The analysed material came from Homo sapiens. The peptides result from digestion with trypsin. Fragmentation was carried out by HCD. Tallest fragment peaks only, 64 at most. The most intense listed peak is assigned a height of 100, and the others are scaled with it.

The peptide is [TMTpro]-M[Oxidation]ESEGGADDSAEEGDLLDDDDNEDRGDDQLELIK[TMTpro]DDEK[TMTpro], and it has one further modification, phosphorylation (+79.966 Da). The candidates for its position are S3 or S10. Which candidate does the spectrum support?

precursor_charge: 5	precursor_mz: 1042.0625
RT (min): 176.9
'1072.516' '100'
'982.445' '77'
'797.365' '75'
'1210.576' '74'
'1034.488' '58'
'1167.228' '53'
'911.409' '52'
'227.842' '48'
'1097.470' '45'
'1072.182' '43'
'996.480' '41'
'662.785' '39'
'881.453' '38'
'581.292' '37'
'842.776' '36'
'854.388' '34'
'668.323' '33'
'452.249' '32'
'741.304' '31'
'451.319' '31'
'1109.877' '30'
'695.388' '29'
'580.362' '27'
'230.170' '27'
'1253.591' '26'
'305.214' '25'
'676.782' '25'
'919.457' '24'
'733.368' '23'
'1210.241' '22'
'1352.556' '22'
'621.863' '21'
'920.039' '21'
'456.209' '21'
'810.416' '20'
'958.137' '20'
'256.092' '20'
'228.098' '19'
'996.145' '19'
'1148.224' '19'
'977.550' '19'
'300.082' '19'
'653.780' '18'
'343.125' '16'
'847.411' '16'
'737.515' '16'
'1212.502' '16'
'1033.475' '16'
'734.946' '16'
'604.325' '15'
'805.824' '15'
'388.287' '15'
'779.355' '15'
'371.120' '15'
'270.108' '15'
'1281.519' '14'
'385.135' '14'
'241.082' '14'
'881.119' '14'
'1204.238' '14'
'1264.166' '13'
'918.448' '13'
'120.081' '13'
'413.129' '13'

S10, not S3, is consistent with b4 at 797.365, b6 at 911.409 and b7 at 982.445. The site is S10, that is, [TMTpro]-M[Oxidation]ESEGGADDS[Phospho]AEEGDLLDDDDNEDRGDDQLELIK[TMTpro]DDEK[TMTpro].

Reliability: confident
Assignments: {"whole tag": 305.214, "y1": 451.319, "b1": 452.249, "y2": 580.362, "b2": 581.292, "b3-CH4SO": 604.325, "y5 2+": 621.863, "b3": 668.323, "y3": 695.388, "b4-CH4SO": 733.368, "y7 2+": 734.946, "b4-H2O": 779.355, "b4": 797.365, "y4": 810.416, "y16 3+": 842.776, "b6-CH4SO": 847.411, "b5": 854.388, "b6": 911.409, "b7-CH4SO": 918.448, "y10 2+": 920.039, "y11 2+": 977.550, "b7": 982.445, "b8-CH4SO": 1033.475, "b8": 1097.470, "b9": 1212.502, "b10-H3PO4": 1281.519, "b11-H3PO4": 1352.556}